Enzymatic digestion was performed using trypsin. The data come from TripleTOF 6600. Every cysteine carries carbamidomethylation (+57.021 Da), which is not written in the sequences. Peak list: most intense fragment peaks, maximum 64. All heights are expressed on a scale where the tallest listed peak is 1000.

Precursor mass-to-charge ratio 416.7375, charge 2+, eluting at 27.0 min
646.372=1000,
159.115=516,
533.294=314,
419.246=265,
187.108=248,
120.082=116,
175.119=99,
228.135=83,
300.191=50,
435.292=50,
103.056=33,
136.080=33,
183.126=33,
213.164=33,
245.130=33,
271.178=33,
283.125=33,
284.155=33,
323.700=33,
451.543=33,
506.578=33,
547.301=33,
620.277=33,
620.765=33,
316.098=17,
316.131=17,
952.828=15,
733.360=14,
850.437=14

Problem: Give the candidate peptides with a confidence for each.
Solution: SVLNPFR
Confidence: 0.90

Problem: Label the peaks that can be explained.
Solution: F immonium (120.082); a2 (159.115); y1 (175.119); b2 (187.108); LN internal (228.135); PF internal (245.130); b3 (300.191); y3 (419.246); y4 (533.294); y5 (646.372)

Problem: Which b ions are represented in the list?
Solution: b2 and b3.

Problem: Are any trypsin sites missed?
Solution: No missed cleavages.

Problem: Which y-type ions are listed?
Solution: y1, y3, y4 and y5.

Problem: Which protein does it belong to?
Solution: Protein YIP (LOC101505755, A0A1S2XV64), residues 96 to 102.